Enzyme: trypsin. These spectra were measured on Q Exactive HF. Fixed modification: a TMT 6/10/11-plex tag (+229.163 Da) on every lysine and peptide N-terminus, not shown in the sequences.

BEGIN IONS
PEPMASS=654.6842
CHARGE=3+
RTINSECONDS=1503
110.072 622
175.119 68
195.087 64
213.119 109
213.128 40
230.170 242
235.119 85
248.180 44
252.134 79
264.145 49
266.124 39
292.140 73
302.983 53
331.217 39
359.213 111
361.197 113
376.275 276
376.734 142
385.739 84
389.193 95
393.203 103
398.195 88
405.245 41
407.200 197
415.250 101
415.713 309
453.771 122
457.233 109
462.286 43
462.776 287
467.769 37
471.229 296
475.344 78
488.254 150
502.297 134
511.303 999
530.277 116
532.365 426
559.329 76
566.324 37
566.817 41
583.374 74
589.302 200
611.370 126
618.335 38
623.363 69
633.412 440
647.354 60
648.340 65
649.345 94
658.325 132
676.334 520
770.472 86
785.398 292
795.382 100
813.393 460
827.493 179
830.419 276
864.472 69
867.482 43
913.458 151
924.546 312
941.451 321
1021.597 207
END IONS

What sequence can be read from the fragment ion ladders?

In neutral form, the 3+ precursor at m/z 654.6842 has a mass of 1961.031 Da.

y ions in order from the C-terminus, measured from water plus a proton (19.018):
y1 376.275: +357.257 = K(+229.16)
y2 475.344: +99.069 = V
y3 532.365: +57.021 = G
y4 633.412: +101.047 = T
y5 770.472: +137.060 = H
y6 827.493: +57.021 = G
y7 924.546: +97.053 = P
y8 1021.597: +97.051 = P
Subtracting the last y ion from MH+: 940.44 = a stretch of undetermined residues

We read the b series from the N-terminus, starting from a proton (1.007):
b1 359.213: +358.206 = E with the terminal +229.16
b2 488.254: +129.041 = E
b3 589.302: +101.048 = T
b4 676.334: +87.032 = S
b5 813.393: +137.059 = H
b6 941.451: +128.058 = Q

matched_peptide = EETSHQPPGHTGVK; calculated_mass = 1961.037 Da.

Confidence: 99%
Assigned peaks: 110.072 is immonium H; 195.087 is internal-GH; 230.170 is tag ion; 252.134 is internal-PPG; 266.124 is internal-HQ; 292.140 is internal-PGH; 331.217 is a1; 359.213 is b1; 376.275 is y1; 376.734 is y5-H2O²⁺; 385.739 is y5²⁺; 389.193 is internal-PPGH; 398.195 is b5-H2O²⁺; 405.245 is y6-H2O²⁺; 407.200 is b5²⁺; 453.771 is y7-H2O²⁺; 462.776 is y7²⁺; 471.229 is b6²⁺; 475.344 is y2; 488.254 is b2; 502.297 is y8-H2O²⁺; 511.303 is y8²⁺; 532.365 is y3; 566.324 is y9-H2O²⁺; 566.817 is y9-NH3²⁺; 589.302 is b3; 633.412 is y4; 648.340 is a4; 658.325 is b4-H2O; 676.334 is b4; 770.472 is y5; 785.398 is a5; 795.382 is b5-H2O; 813.393 is b5; 827.493 is y6; 913.458 is a6; 924.546 is y7; 941.451 is b6; 1021.597 is y8